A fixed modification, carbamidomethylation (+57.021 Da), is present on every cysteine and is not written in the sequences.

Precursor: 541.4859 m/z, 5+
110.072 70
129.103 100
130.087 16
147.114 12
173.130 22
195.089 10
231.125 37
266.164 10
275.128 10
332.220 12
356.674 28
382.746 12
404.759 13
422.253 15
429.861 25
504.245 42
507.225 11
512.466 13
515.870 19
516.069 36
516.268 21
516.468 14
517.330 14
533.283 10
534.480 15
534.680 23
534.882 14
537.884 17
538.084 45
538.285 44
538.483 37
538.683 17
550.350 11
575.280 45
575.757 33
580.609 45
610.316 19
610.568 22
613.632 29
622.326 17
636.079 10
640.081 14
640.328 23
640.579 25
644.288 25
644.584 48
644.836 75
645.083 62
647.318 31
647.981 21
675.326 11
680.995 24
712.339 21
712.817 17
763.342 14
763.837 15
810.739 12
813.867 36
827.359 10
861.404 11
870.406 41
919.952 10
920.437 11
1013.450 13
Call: KHGVKLTTVLTTHHHWDHAGGNEK - almost certain, 99%
Modifications: none; Formula: C119H183N39O34; Precursor error: +5.2 ppm; Share of listed intensity explained: 67%; From protein: Hydroxyacylglutathione hydrolase, mitochondrial (HAGH, Q16775); Protein's organism: Homo sapiens
Fragment assignments: H immonium 110.072, y1-H2O 129.103, y1-NH3 130.087, y1 147.114, internal HG 195.089, b2 266.164, internal HH 275.128, b6++ 332.220, y7++ 356.674, b7++ 382.746, b4 422.253, y11+++ 429.861, y5 504.245, y9++ 507.225, y23^5 515.870, y23^5 13C 516.069, y23^5 13C2 516.268, y23^5 13C3 516.468, parent-H2O^5 537.884, parent-NH3^5 538.084, parent-NH3^5 13C 538.285, parent-NH3^5 13C2 538.483, parent-NH3^5 13C3 538.683, b5 550.350, y6 575.280, y10++ 575.757, y15+++ 580.609, y16+++ 613.632, y11++ 644.288, y17+++ 647.318, y18+++ 680.995, y7 712.339, y12++ 712.817, y13++ 763.342, y13++ 13C 763.837, y14++ 813.867, y8 827.359, y15-H2O++ 861.404, y15++ 870.406, y16++ 919.952, y9 1013.450

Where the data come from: organism=Homo sapiens. Enzyme used for proteolysis: trypsin. The experiment used HCD for fragmentation.